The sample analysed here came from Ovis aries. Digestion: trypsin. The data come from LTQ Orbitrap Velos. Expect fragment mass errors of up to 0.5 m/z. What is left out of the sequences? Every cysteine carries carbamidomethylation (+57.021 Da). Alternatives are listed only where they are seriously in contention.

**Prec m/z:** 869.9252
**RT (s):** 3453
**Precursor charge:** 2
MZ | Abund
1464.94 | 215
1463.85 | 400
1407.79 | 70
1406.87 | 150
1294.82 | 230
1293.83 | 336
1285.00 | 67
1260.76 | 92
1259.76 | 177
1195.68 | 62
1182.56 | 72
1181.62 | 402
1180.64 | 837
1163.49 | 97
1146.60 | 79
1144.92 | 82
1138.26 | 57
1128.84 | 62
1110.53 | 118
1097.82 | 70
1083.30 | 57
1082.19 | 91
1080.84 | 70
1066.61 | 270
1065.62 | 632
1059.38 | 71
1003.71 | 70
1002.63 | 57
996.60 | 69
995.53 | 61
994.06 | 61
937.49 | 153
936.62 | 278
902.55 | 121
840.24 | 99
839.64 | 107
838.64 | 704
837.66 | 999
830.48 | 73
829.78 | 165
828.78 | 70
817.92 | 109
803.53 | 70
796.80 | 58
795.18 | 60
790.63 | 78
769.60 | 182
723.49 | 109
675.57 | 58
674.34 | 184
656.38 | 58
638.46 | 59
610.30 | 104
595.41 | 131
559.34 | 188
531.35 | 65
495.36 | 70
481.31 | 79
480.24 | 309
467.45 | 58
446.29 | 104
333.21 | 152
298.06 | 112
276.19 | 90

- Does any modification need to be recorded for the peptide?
  Yes, oxidation on M1.

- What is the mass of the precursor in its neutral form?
  Applying (m/z − 1.00728) × 2 yields 1737.836 Da.

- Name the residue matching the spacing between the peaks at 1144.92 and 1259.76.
  The peaks are 114.84 apart, matching aspartate (D) with residue mass 115.03.

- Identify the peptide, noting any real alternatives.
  {"M(+15.99)KGLIDEVNQDFTGR": "99%"}

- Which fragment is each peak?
  480.24 y(4)
595.41 y(5)
723.49 y(6)
837.66 y(7)
936.62 y(8)
1065.62 y(9)
1180.64 y(10)
1293.83 y(11)
1463.85 y(13)
796.80 y(14) 2+
276.19 b(2)
446.29 b(4)
559.34 b(5)
674.34 b(6)
803.53 b(7)
902.55 b(8)
1144.92 b(10)
1259.76 b(11)
1163.49 y(10)-NH3
638.46 y(11)-H2O 2+
656.38 b(6)-H2O
531.35 a(5)
333.21 y(3) or b(3)
1406.87 y(12) or b(12)
481.31 y(4) isotope
937.49 y(8) isotope
1066.61 y(9) isotope
1181.62 y(10) isotope
1260.76 b(11) isotope
1294.82 y(11) isotope
1464.94 y(13) isotope

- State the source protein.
  Fibrinogen alpha chain (JEQ12_007053, A0A835ZZ97), residues 99 to 113; number of other genes with the same peptide: 1.

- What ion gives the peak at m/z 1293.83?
  That's y(11) at m/z 1293.83, in other words the last 11 residues (IDEVNQDFTGR), charge 1+.